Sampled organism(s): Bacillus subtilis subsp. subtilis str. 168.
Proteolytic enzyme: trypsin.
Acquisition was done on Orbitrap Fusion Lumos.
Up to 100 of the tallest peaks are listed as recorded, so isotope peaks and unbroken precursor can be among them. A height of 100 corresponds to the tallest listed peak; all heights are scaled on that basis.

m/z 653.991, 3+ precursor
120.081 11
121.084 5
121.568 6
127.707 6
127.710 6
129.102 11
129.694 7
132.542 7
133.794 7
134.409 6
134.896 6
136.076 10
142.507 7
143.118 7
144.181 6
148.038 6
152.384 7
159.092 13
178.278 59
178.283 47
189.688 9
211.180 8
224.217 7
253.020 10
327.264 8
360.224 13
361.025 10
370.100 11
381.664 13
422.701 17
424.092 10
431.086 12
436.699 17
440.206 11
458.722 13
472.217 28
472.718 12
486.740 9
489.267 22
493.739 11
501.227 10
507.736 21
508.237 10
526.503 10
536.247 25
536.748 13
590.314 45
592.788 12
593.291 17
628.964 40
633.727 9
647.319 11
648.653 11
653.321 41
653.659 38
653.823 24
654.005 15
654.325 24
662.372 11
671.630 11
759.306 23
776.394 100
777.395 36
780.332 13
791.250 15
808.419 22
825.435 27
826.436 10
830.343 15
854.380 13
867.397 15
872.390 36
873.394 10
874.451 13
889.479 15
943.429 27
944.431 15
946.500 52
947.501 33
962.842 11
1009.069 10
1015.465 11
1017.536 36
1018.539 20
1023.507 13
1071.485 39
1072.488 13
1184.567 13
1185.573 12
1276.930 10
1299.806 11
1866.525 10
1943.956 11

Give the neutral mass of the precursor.
It comes to 1958.951 Da, via (m/z − 1.00728) × 3.

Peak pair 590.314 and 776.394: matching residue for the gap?
A difference of 186.080 is observed; it matches tryptophan (W), residue mass 186.079.

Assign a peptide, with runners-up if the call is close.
{"ANHSEYGLAAGLWTENVK": "near certain"}

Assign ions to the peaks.
129.102 = y1-H2O, 136.076 = imm Y, 159.092 = imm W, 360.224 = y3, 436.699 = b8²⁺, 472.217 = b9²⁺, 472.718 = b9²⁺ 13C, 489.267 = y4, 507.736 = b10²⁺, 508.237 = b10²⁺ 13C, 536.247 = b11²⁺, 536.748 = b11²⁺ 13C, 590.314 = y5, 592.788 = b12²⁺, 593.291 = b12²⁺ 13C, 759.306 = b7, 776.394 = y6, 777.395 = y6 13C, 854.380 = b8-H2O, 872.390 = b8, 873.394 = b8 13C, 889.479 = y7, 943.429 = b9, 944.431 = b9 13C, 946.500 = y8, 947.501 = y8 13C, 1017.536 = y9, 1018.539 = y9 13C, 1071.485 = b11, 1072.488 = b11 13C, 1184.567 = b12, 1185.573 = b12 13C

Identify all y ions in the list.
y3, y4, y5, y6, y7, y8 and y9.